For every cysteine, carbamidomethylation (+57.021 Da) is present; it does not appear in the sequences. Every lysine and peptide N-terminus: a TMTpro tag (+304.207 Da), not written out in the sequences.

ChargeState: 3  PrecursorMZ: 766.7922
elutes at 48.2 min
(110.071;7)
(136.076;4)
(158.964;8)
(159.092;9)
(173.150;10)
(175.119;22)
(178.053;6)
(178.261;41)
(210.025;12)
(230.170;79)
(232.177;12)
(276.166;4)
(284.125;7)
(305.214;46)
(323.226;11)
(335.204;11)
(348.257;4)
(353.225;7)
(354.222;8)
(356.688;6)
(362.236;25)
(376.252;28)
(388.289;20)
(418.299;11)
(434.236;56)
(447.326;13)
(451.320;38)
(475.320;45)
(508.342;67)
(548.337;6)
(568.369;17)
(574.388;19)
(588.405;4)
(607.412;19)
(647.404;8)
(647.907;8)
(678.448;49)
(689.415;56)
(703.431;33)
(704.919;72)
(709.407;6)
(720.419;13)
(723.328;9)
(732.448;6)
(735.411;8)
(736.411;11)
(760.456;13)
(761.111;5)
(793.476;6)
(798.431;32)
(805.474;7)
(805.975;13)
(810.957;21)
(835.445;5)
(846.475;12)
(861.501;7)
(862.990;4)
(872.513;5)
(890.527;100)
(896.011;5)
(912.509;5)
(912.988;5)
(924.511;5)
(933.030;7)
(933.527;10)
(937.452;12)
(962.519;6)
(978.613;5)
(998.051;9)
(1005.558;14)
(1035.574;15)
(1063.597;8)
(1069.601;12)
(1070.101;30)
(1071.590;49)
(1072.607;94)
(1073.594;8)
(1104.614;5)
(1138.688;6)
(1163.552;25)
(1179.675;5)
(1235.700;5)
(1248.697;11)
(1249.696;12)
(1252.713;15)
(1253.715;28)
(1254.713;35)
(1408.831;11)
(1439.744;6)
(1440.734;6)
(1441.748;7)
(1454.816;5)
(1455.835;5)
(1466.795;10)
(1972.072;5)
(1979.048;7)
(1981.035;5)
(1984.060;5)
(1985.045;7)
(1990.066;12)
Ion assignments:
451.320,y1
508.342,y2
607.412,y3
678.448,y4
793.476,y5
890.527,y6
1005.558,y7
805.474,y10 2+
862.990,y11 2+
362.236,b1
475.320,b2
574.388,b3
689.415,b4
760.456,b5
861.501,b6
647.404,b7 2+
1408.831,b8
704.919,b8 2+
810.957,b10 2+
846.475,b11 2+
896.011,b12 2+
872.513,y6-H2O
447.326,a2
761.111,parent-NH3 3+
284.125,internal-PDA
720.419,internal-N(+0.98)ATK
305.214,cleaved tag
647.907,b7 2+ isotope
805.975,y10 2+ isotope
Candidate: GIVN(+0.98)ATKDPDAVGK, confident
PTMs: deamidation on N4
Elemental formula: C83[13C]21H175N19[15N]6O31
Explained intensity: 41%
Source protein: NADH dehydrogenase [ubiquinone] 1 alpha subcomplex subunit 9, mitochondrial (Ndufa9, Q9DC69)
Position in protein: 248-261
Organism: Mus musculus
Neutral mass: 2297.355 Da

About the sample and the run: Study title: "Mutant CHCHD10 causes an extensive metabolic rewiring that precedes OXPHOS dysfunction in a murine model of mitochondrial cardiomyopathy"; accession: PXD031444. Organism(s): Mus musculus. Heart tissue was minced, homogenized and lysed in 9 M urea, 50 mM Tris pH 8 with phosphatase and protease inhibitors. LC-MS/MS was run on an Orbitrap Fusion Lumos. The digest was prepared with trypsin. Spectra were acquired by HCD fragmentation; the instrument was Orbitrap Fusion Lumos.